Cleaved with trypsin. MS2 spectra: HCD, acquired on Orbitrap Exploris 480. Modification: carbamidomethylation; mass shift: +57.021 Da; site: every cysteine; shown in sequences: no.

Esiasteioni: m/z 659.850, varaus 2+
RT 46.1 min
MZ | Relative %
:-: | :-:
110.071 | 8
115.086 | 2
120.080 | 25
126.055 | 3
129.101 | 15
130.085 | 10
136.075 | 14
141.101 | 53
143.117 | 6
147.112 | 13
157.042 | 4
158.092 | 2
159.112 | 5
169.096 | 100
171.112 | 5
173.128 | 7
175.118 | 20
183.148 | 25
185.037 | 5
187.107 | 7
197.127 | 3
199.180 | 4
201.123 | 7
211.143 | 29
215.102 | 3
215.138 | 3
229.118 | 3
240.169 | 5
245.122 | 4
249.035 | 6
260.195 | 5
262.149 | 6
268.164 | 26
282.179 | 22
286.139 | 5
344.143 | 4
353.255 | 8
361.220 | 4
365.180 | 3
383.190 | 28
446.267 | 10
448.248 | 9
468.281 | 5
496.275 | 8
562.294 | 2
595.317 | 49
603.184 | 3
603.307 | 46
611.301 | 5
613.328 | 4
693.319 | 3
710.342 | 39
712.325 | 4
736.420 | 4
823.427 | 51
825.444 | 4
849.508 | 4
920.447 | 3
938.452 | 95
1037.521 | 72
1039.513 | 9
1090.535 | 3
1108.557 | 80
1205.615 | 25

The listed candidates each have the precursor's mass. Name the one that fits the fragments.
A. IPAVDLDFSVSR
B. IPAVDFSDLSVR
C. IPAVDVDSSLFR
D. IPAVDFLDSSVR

IPAVDLDFSVSR, choice A.

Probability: 0.99
Marked peaks:
120.080	imm F
141.101	internal-PA-CO
143.117	internal-AV-CO
158.092	y1-NH3
159.112	internal-SV-CO
169.096	internal-PA
171.112	internal-AV
175.118	y1
183.148	a2
187.107	internal-SV
201.123	internal-DL-CO
211.143	b2
215.102	internal-VD
229.118	internal-DL
245.122	y2-NH3
262.149	y2
268.164	internal-PAV
282.179	b3
286.139	internal-AVD
344.143	internal-DLD
361.220	y3
383.190	internal-PAVD
448.248	y4
468.281	a5
496.275	b5
595.317	y5
603.307	y11^2
611.301	internal-PAVDLD
693.319	y6-NH3
710.342	y6
823.427	y7
920.447	y8-H2O
938.452	y8
1037.521	y9
1108.557	y10
1205.615	y11